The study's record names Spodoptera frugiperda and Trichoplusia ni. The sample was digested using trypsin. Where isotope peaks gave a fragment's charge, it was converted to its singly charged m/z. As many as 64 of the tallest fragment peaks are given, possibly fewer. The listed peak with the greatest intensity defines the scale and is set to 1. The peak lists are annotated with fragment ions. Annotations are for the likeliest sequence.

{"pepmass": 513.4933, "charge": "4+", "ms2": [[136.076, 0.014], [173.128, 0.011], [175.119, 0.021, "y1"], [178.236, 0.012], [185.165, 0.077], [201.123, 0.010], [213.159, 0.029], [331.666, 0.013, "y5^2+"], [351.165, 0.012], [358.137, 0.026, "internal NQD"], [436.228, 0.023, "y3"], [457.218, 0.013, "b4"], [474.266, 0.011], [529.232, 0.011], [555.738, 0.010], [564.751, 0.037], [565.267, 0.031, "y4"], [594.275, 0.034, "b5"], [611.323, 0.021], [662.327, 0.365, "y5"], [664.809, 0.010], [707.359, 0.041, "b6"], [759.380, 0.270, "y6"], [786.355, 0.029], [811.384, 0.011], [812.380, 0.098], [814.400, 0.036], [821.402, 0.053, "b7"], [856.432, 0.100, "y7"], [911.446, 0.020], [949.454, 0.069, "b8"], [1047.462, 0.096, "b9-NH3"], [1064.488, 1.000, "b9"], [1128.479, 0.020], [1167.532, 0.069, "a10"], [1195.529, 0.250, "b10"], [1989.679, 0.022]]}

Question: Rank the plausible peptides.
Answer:
1) NRGEHINQDMPPPENFR: 99%

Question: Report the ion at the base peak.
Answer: You are looking at b9 at m/z 1064.488, which corresponds to the first 9 residues (NRGEHINQD), charge 1+.